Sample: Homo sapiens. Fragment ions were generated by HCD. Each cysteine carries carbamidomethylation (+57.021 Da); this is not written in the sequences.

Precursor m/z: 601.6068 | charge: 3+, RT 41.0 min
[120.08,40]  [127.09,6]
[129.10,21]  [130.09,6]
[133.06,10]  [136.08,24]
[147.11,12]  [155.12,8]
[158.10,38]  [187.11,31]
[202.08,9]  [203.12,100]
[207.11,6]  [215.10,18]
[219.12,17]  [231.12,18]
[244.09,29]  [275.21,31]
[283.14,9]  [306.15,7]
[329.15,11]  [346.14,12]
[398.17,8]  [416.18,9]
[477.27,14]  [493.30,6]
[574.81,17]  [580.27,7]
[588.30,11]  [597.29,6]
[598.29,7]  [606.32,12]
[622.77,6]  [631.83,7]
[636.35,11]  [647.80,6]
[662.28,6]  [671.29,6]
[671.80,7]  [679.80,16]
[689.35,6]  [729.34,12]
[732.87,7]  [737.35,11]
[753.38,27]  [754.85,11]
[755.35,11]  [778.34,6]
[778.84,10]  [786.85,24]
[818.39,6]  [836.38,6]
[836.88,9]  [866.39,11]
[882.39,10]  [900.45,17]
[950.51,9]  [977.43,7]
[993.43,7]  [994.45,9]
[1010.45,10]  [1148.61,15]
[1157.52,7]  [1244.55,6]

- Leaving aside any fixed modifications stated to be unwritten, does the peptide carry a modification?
  Yes (oxidation on M10).

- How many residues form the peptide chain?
  Length: 15 residues.

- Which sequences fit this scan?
  MVDVNSFQEM(+15.99)ESDKK, 99%

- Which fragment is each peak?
  203.12 = a2 | 120.08 = imm. F | 187.11 = y3-NH3^2 | 275.21 = y2 | 786.85 = y13^2 | 129.10 = y1-H2O | 231.12 = b2 | 215.10 = internal-VD | 679.80 = y11^2 | 477.27 = y4 | 147.11 = y1 | 346.14 = b3 | 606.32 = y5 | 729.34 = y12^2 | 755.35 = y13-CH4SO^2 13C | 588.30 = y5-H2O | 754.85 = y13-CH4SO^2 | 329.15 = internal-DVN | 882.39 = y7 | 1010.45 = y8 | 778.84 = y13-NH3^2 13C | 836.88 = y14^2 13C | 202.08 = internal-NS | 416.18 = internal-DVNS | 1157.52 = y9 | 993.43 = y8-NH3 | 580.27 = prec-CH4SO^3 | 671.29 = y11-NH3^2 | 778.34 = y13-NH3^2 | 1244.55 = y10 | 689.35 = y6-CH4SO | 647.80 = y11-CH4SO^2 | 836.38 = y14^2 | 130.09 = y1-NH3 | 818.39 = y7-CH4SO

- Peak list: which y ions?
  y1, y2, y4, y5, y7, y8, y9, y10, y11, y12, y13 and y14.

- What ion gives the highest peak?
  The peak at m/z 203.12 is assigned to a2, which represents the first 2 residues (MV), charge 1+, minus CO.